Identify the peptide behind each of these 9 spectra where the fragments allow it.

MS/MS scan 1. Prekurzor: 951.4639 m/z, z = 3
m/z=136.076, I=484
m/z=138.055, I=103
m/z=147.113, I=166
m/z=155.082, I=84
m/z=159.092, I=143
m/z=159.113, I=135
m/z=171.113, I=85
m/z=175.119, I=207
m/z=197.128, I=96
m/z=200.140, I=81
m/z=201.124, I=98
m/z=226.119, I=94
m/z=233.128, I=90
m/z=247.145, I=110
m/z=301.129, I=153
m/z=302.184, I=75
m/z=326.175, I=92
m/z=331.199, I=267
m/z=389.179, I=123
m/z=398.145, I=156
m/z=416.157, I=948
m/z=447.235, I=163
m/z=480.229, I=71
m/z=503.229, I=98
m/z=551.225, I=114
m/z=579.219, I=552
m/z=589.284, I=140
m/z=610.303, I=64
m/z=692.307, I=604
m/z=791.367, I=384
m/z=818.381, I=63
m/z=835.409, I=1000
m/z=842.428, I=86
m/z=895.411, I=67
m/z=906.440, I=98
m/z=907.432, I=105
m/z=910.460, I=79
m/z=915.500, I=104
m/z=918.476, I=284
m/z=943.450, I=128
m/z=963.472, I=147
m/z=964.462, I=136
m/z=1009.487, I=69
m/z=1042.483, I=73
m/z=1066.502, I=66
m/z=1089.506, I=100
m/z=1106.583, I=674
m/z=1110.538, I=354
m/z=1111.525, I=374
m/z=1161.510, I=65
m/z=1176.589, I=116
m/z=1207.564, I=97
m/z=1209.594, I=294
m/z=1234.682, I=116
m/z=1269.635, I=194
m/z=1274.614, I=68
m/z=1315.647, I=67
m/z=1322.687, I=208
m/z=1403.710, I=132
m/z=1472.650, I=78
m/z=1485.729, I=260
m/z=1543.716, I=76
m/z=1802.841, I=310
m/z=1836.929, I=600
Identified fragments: 835.409 (y7) | 416.157 (int DYH) | 579.219 (int DYHY) | 136.076 (Y immonium) | 1110.538 (y10) | 1209.594 (y11) | 1485.729 (y13) | 1322.687 (y12) | 147.113 (y1) | 447.235 (y3) | 963.472 (y9) | 159.092 (W immonium) | 389.179 (int PGAY) | 906.440 (y8) | 503.229 (int PGAYN) | 226.119 (int GAP) | 1009.487 (b18 2+) | 610.303 (y4) | 818.381 (y7-NH3)
Likeliest peptide: QGMSATFTKDYHYLVFGAPGAYNWK [probable, 90%]

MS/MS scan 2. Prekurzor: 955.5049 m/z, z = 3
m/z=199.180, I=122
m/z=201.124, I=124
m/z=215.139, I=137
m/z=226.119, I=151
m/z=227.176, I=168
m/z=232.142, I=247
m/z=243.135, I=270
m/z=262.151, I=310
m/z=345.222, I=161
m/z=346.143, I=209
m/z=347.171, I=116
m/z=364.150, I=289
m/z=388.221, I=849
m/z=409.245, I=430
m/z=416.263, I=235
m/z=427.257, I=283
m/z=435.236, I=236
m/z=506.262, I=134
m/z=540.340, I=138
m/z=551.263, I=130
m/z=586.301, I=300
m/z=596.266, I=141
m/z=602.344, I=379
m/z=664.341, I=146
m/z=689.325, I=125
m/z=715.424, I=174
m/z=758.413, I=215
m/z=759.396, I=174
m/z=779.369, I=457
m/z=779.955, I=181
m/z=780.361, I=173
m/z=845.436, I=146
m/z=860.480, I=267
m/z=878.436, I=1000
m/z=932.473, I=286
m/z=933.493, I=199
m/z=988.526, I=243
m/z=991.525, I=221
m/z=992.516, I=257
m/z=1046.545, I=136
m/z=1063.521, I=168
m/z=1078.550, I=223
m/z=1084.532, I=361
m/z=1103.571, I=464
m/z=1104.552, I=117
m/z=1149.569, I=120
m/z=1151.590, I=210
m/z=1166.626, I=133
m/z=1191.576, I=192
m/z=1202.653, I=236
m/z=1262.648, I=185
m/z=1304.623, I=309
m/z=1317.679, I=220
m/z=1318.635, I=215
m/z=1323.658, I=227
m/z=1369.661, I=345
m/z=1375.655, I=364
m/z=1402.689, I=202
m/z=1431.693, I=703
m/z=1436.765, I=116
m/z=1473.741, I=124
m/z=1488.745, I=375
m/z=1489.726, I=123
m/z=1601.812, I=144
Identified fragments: 388.221 (y4) | 1488.745 (b15) | 1375.655 (b14) | 1304.623 (b13) | 992.516 (b20-NH3 2+) | 1078.550 (y10) | 991.525 (y9) | 758.413 (y7-H2O) | 759.396 (y7-NH3) | 845.436 (y8-H2O) | 1601.812 (b16) | 596.266 (b12 2+) | 1149.569 (y11)
Likeliest peptide: GSQAHPEDLGAQLALIIASQSFLQPGSK at M+1 [probable, 85%] or other [unlikely, 15%]

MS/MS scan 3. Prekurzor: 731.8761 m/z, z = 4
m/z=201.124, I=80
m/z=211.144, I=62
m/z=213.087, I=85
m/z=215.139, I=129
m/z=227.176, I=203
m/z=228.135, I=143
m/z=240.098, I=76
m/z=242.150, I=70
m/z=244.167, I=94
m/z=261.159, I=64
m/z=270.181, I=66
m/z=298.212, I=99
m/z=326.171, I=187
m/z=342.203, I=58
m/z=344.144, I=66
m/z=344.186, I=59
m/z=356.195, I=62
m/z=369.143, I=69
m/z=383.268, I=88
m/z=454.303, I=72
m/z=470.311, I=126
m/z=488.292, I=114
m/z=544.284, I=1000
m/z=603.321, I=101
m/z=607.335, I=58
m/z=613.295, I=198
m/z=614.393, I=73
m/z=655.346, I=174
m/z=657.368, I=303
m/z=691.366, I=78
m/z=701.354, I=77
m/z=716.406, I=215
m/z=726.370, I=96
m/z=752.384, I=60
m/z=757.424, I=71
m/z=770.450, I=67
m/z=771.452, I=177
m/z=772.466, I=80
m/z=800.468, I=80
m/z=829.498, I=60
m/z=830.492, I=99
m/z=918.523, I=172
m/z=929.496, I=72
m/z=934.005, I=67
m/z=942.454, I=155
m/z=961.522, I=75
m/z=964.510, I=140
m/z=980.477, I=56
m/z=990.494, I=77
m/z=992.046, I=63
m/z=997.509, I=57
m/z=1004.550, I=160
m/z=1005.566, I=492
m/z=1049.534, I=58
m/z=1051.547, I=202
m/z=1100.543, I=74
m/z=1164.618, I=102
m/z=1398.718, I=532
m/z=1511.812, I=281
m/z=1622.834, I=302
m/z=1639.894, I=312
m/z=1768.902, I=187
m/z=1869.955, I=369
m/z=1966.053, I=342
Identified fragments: 1398.718 (y12) | 1869.955 (y16) | 1639.894 (y14) | 1622.834 (y14-NH3) | 1511.812 (y13) | 613.295 (b5) | 1768.902 (y15) | 655.346 (y5) | 942.454 (b8) | 228.135 (b2) | 726.370 (b6) | 356.195 (b3) | 1049.534 (y18 2+)
Likeliest peptide: NLQQEITDLTEQLGETGK(cam)TIHELEK [possible, 55%] or NLQQEITDLTEQLGE(cam)TGKTIHELEK [unlikely, 15%] or other [unlikely, 30%]
The peaks do not settle the modification site.

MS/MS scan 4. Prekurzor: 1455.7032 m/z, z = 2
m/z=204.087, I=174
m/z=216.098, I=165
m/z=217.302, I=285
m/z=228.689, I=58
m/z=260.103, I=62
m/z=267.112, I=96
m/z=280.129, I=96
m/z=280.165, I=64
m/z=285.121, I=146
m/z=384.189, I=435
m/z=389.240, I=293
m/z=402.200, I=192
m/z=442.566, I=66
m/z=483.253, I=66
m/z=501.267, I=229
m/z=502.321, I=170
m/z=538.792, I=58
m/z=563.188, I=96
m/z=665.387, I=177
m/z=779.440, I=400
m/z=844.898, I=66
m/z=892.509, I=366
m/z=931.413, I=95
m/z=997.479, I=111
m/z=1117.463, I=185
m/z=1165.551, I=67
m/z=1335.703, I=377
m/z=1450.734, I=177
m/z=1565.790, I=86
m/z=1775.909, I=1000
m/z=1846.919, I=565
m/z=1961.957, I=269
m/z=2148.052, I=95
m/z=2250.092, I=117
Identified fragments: 1775.909 (y16) | 1846.919 (y17) | 384.189 (b4-H2O) | 779.440 (y6) | 1335.703 (y12) | 892.509 (y7) | 389.240 (y3) | 1961.957 (y18) | 501.267 (b5) | 402.200 (b4) | 1117.463 (b10-NH3) | 1450.734 (y13) | 665.387 (y5) | 502.321 (y4) | 216.098 (b2) | 285.121 (b3-H2O) | 563.188 (int C(cam)TWD) | 2148.052 (y19) | 931.413 (b8-NH3) | 1565.790 (y14) | 483.253 (b5-H2O)
Likeliest peptide: NTSVVC(cam)TWDAPLDDGGSEIINYILEK at M+1 [confident, 99%]

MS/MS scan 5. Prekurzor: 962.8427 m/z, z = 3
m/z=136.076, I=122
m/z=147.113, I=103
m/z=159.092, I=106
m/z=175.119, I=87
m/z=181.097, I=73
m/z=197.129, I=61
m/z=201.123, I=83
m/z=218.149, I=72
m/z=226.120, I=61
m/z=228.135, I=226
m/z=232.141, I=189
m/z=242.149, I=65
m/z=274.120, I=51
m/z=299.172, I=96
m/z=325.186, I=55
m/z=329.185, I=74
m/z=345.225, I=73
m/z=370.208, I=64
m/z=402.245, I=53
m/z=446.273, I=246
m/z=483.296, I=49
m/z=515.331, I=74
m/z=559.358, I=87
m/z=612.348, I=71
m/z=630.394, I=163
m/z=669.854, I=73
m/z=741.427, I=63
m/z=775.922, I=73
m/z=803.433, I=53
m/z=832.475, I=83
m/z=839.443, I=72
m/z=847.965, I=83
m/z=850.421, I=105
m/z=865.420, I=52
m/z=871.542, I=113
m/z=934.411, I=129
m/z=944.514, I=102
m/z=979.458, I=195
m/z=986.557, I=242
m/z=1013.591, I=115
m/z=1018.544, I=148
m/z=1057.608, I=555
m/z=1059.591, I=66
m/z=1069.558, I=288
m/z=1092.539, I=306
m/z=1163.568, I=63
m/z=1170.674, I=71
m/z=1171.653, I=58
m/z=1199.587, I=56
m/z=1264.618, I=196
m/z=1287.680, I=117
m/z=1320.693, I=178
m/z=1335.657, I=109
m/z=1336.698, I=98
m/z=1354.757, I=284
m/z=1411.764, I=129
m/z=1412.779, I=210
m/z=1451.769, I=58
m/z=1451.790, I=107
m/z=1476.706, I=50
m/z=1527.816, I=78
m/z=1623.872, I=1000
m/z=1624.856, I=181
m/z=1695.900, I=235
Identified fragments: 1092.539 (y10) | 1069.558 (b11) | 1264.618 (y12) | 979.458 (y9) | 1320.693 (b14-H2O) | 1018.544 (b21 2+) | 1335.657 (y13) | 1451.790 (b15) | 850.421 (y8) | 147.113 (y1) | 201.123 (y2-NH3) | 329.185 (y3-H2O) | 669.854 (b14 2+) | 775.922 (b16 2+) | 218.149 (y2) | 612.348 (b6) | 1163.568 (y11)
Likeliest peptide: RSPAVTPTTGTPTALVATAIESTESVEAK at M+1 [probable, 90%]

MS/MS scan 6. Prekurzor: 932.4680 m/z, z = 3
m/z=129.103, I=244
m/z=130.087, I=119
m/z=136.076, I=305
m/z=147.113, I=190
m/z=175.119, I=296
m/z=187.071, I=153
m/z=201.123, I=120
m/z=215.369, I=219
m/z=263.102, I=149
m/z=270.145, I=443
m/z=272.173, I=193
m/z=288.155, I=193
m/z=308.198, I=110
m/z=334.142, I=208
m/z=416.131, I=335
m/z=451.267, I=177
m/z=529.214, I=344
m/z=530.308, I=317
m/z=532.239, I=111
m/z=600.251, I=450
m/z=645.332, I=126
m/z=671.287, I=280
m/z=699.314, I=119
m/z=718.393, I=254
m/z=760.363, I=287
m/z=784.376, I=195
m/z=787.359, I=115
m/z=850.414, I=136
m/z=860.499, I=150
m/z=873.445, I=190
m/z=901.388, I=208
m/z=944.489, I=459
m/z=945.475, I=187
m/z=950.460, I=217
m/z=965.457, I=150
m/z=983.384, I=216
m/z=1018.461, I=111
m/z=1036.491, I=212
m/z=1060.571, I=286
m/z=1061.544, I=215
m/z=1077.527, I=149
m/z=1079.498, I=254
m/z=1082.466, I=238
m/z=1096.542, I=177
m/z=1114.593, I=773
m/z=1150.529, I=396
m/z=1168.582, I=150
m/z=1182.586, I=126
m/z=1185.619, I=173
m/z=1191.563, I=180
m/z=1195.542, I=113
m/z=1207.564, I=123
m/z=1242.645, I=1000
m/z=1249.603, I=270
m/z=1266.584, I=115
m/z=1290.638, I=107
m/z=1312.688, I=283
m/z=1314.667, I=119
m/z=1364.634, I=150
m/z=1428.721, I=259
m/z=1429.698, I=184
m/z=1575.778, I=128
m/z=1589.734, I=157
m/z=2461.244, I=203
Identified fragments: 1079.498 (y9) | 129.103 (y1-H2O) | 950.460 (y8) | 334.142 (b3) | 2461.244 (y22) | 147.113 (y1) | 1589.734 (y14) | 187.071 (b2) | 1077.527 (y19 2+) | 1182.586 (y21 2+) | 1207.564 (y10) | 130.087 (y1-NH3)
Likeliest peptide: DAFPPLPEKPLPEGVQETENAWTTK at M+1 [probable, 90%]

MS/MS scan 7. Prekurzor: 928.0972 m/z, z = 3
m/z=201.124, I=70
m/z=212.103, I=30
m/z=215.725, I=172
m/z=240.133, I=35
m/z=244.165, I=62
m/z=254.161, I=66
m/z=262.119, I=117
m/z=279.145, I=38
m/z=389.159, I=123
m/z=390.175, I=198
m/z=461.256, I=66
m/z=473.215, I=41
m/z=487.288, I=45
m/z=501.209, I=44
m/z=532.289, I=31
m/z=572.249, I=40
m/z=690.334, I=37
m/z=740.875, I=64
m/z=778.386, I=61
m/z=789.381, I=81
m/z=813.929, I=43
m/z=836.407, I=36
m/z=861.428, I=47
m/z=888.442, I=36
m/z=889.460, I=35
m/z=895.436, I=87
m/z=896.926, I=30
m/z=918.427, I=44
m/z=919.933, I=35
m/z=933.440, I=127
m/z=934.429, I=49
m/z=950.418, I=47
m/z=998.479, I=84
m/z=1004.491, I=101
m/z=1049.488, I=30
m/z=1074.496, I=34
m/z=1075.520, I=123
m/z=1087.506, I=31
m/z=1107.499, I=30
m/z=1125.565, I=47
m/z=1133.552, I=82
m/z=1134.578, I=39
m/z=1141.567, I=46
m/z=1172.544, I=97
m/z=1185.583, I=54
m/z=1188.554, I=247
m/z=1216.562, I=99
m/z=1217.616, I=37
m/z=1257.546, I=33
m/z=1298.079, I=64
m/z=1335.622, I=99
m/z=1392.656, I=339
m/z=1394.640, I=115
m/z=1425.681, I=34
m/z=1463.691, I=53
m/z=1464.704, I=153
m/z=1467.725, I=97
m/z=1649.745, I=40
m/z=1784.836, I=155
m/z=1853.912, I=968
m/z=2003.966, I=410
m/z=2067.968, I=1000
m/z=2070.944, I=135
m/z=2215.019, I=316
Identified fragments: 2067.968 (y20) | 2003.966 (y20-CH4SO) | 2215.019 (y21) | 1784.836 (y17) | 1216.562 (b23 2+) | 1172.544 (y22 2+) | 836.407 (y7)
Likeliest peptide: SVYSEFPADSASLSSSLESSRPM(ox)SSR at M+2 [unlikely, 35%] or other [likely, 65%]

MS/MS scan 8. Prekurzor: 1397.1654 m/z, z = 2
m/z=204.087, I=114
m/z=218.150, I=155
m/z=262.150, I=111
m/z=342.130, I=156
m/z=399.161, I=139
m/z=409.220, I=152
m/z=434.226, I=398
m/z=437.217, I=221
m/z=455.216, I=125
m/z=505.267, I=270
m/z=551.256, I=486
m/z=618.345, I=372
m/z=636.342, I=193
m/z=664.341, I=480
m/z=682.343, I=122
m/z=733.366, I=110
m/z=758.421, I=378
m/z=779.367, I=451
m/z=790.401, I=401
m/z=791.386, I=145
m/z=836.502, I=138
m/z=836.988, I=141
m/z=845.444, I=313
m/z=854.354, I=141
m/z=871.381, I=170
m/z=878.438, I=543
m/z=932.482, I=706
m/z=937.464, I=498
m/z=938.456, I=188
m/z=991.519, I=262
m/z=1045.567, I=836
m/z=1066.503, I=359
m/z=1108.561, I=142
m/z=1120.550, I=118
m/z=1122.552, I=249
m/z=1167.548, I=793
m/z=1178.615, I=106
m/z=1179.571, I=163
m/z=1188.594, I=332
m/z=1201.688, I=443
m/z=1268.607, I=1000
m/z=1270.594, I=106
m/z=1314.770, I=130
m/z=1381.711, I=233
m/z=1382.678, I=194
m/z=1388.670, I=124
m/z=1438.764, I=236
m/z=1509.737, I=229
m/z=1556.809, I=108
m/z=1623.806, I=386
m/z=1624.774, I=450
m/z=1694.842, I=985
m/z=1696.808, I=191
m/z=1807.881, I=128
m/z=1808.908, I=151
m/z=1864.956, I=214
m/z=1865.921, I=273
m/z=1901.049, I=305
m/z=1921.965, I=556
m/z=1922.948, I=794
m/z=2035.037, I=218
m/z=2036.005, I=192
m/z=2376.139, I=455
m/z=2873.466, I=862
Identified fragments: 1268.607 (y12) | 1694.842 (y16) | 1167.548 (y11) | 1921.965 (y19) | 937.464 (y9) | 2376.139 (y23) | 790.401 (y8) | 434.226 (y4) | 1623.806 (y15) | 618.345 (y6) | 1066.503 (y10) | 1188.594 (y23 2+) | 505.267 (y5) | 1381.711 (y13) | 1509.737 (y14) | 2035.037 (y20) | 1864.956 (y18) | 871.381 (b8) | 1179.571 (y23-H2O 2+) | 342.130 (int PDE) | 218.150 (y2) | 854.354 (b8-NH3) | 399.161 (b4-H2O) | 1807.881 (y17) | 455.216 (int PDEL) | 682.343 (y13-H2O 2+) | 733.366 (y7)
Likeliest peptide: SNTNPDELGGLANQLTTEFGDLASEAK at M+1 [confident, 99%]

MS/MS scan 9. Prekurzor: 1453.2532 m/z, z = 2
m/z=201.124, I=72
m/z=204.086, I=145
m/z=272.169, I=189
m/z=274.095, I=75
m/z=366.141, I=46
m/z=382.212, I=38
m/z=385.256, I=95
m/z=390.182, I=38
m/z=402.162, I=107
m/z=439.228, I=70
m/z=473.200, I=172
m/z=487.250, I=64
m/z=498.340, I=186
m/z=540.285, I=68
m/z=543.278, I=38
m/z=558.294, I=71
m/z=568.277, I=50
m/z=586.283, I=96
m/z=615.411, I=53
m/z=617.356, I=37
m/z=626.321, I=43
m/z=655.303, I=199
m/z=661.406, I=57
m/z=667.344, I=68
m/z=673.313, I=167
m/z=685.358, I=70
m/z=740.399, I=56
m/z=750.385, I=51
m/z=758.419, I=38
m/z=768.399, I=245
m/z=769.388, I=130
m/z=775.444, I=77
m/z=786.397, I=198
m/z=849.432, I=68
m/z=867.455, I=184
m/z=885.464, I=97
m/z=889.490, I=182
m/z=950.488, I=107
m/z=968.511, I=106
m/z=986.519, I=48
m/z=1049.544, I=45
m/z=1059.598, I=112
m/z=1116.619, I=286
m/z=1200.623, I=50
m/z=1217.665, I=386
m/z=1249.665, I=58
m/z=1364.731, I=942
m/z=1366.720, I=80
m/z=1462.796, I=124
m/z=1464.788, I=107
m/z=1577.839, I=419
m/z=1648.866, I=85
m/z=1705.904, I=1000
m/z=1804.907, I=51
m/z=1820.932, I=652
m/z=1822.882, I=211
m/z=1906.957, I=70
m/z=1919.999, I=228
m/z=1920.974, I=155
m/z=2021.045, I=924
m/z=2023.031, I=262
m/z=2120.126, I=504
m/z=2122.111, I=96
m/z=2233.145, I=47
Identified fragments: 1705.904 (y16) | 1364.731 (y12) | 2021.045 (y19) | 1820.932 (y17) | 2120.126 (y20) | 1577.839 (y14) | 1217.665 (y11) | 1116.619 (y10) | 768.399 (b9-H2O) | 1919.999 (y18) | 655.303 (b8-H2O) | 786.397 (b9) | 272.169 (y2) | 498.340 (y4) | 867.455 (b10-H2O) | 889.490 (y7) | 673.313 (b8) | 1059.598 (y9) | 968.511 (b11-H2O) | 885.464 (b10) | 385.256 (y3) | 1648.866 (y15) | 775.444 (y6) | 201.124 (b2) | 558.294 (b7) | 439.228 (b6-H2O) | 540.285 (b7-H2O) | 661.406 (y5) | 1200.623 (b13) | 986.519 (b11) | 758.419 (y6-NH3) | 382.212 (b5-H2O)
Likeliest peptide: SIAAGGTDIVTVDGANVFTGGLNNYLLRP [confident, 99%]

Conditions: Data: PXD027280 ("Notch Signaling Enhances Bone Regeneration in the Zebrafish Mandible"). Sample species: Danio rerio. Proteolysis: trypsin. The experiment used Q Exactive HF as its mass spectrometer. The peak lists were processed by MaxQuant, which moves fragments of known charge to their 1+ m/z.